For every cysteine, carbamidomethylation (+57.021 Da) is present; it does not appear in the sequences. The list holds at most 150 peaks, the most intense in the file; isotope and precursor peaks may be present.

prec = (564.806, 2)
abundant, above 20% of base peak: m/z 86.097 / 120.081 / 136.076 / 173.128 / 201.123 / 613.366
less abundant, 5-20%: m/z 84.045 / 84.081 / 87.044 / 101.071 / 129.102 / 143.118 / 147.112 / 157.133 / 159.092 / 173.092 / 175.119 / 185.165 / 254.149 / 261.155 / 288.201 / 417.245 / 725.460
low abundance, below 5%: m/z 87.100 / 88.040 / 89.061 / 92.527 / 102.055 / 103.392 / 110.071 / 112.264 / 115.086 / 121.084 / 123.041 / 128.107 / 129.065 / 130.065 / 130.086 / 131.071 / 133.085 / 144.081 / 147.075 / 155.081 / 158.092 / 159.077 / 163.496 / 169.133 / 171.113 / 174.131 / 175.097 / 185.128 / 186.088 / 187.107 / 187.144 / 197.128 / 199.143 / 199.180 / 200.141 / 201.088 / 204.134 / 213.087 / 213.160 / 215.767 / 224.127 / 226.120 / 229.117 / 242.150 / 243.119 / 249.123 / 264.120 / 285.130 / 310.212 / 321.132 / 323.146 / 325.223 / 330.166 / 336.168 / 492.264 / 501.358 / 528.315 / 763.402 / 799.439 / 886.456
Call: TVEWPVGVGGK
Certainty: 99%
Not ruled out: none in contention
Theoretical neutral mass: 1127.5975 Da
Share of listed intensity explained: 38%
Bonds covered: 7 of 10
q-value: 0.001
Marked peaks: imm E-H2O (84.045), imm K-NH3 (84.081), imm E (102.055), y1-H2O (129.102), y1-NH3 (130.086), y1 (147.112), imm W (159.092), a2 (173.128), a2 M+1 (174.131), y2-NH3 (187.107), b2 (201.123), y2 (204.134), int PVG (254.149), y3 (261.155), b3 (330.166), y5 (417.245), y7 (613.366), y8 (799.439)

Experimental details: Species sampled: Candidatus Electronema. Sediment bead-beaten in Tris buffer; supernatant aliquots lyophilized, treated with 0–100% formic acid, SDS-PAGE with 8 M urea loading buffer, in-gel digestion; label-free nanoLC-MS/MS (Ultimate3000, Q Exactive, HCD); searched against Ca. Electronema GS draft genome. Experimental condition: material: freshwater sediment enrichment lysate. Digest: trypsin. These spectra were measured on Q Exactive. Peaks come from MaxQuant's processed lists, in which most multiply charged fragments are given as 1+.